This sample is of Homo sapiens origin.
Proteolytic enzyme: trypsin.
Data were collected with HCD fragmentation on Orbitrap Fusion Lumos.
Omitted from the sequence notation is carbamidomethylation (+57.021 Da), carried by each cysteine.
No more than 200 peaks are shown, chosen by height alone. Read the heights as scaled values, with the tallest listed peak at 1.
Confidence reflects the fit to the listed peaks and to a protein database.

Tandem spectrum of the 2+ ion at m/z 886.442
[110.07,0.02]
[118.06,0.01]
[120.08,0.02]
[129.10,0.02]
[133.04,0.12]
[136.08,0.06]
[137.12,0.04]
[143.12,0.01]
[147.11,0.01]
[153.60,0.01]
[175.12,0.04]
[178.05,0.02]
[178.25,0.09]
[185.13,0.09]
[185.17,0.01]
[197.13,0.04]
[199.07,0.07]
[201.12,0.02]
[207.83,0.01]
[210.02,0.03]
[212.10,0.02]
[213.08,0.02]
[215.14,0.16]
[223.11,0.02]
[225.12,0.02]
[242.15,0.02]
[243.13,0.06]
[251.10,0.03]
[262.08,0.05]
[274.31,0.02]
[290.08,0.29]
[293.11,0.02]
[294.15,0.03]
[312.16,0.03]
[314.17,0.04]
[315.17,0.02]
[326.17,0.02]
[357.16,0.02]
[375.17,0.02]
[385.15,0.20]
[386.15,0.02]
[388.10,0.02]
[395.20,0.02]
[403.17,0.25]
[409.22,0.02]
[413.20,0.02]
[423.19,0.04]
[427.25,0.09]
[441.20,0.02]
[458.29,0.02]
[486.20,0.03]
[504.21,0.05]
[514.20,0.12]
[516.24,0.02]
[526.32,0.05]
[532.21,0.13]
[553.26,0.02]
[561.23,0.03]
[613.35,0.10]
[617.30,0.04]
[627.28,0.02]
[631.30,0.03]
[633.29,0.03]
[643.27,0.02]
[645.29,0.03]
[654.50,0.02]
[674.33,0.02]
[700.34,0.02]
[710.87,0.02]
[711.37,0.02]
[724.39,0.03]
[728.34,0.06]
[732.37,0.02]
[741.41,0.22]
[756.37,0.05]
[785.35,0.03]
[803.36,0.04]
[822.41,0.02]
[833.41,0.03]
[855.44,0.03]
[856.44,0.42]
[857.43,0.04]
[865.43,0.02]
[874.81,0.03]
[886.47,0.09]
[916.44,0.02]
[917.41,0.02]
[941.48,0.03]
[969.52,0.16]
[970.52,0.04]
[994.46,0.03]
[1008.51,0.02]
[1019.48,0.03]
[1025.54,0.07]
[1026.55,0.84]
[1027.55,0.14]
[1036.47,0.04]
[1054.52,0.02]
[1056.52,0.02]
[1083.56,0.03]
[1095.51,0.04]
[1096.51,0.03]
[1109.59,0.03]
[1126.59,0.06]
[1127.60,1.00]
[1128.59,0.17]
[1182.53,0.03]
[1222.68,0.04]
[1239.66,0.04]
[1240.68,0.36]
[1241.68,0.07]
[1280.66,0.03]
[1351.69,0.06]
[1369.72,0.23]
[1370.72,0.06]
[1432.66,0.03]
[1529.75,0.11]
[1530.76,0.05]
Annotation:
185.13  y1 +R[Label:13C(6)15N(4)]
314.17  y2 +E
427.25  y3 +L
526.32  y4 +V
613.35  y5 +S
741.41  y6 +Q
856.44  y7 +D
969.52  y8 +I
1026.55  y9 +G
1127.60  y10 +T
1240.68  y11 +L
1369.72  y12 +E
1529.75  y13 +C
243.13  b2 +EI
403.17  b3 +C
532.21  b4 +E
645.29  b5 +L
803.36  b7 +TG
916.44  b8 +I
724.39  y6-NH3
1109.59  y10-H2O
1222.68  y11-H2O
756.37  y13-H2O++
225.12  b2-H2O
385.15  b3-H2O
514.20  b4-H2O
627.28  b5-H2O
728.34  b6-H2O
785.35  b7-H2O
215.14  a2
375.17  a3
504.21  a4
617.30  a5
262.08  internal-CE-CO
290.08  internal-CE
315.17  internal-QSV
133.04  immonium C(cam)
970.52  y8 M+1
1027.55  y9 M+1
1128.59  y10 M+1
1241.68  y11 M+1
1370.72  y12 M+1
1530.76  y13 M+1
Assignment: EICELTGIDQSVLER[Label:13C(6)15N(4)]
Match probability: 0.99
Mods: a heavy SILAC label on R15 | Chemical formula: C67[13C]6H124N16[15N]4O28S | Theoretical neutral mass: 1770.8697 Da | Order taken from the database: E1-I2